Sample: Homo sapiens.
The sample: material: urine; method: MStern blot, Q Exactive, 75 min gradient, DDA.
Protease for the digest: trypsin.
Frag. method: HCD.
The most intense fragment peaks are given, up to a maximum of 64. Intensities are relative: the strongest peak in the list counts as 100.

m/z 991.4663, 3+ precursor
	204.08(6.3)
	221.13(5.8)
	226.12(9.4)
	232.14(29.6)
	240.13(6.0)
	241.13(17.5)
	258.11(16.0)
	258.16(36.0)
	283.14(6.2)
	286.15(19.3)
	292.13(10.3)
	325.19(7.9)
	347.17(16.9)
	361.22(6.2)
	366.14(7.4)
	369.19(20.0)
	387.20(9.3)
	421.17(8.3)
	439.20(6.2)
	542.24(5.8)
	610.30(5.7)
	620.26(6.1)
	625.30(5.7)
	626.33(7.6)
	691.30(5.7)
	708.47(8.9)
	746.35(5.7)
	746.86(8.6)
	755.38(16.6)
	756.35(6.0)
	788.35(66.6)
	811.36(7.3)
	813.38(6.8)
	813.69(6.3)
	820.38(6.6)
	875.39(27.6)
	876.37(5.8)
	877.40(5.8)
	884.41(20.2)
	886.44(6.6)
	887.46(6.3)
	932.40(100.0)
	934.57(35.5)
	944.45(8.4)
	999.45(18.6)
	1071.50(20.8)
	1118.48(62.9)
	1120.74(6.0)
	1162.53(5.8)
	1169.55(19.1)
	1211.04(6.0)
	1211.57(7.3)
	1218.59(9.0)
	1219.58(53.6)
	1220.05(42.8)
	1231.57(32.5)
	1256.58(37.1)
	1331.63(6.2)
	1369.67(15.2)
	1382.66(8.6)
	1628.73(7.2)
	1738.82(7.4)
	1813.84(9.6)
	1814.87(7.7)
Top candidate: WVTFPQVDGQWEELSGLDEEQHSVR isolated at M+1 (0.85)
Formula: C132H191N35O44; Monoisotopic mass: 2970.3784 Da; Measured neutral mass: 2971.377 Da (M+1 peak)
Fragment ions: y21²⁺ 1219.58 | y11 1256.58 | a2 258.16 | y7 884.41 | b3-H2O 369.19 | b2 286.15 | y10 1169.55 | y8 999.45 | y4-NH3²⁺ 241.13 | y6 755.38 | y12 1369.67 | y15 1813.84 | b3 387.20 | internal-PQV 325.19 | y5 626.33 | y3 361.22 | y21-NH3²⁺ 1211.04 | y20-NH3²⁺ 1162.53
Probable second peptide in the scan: FSSHVGGTLGQFYQEVLWGSPAASDDGR (3+, m/z 990.13): y2 232.14 | y3 347.17 | y6 620.26 | y7 691.30 | y8 788.35 | y9 875.39 | b9 886.44 | y10 932.40 | y11 1118.48 | b12 1218.59 | y12 1231.57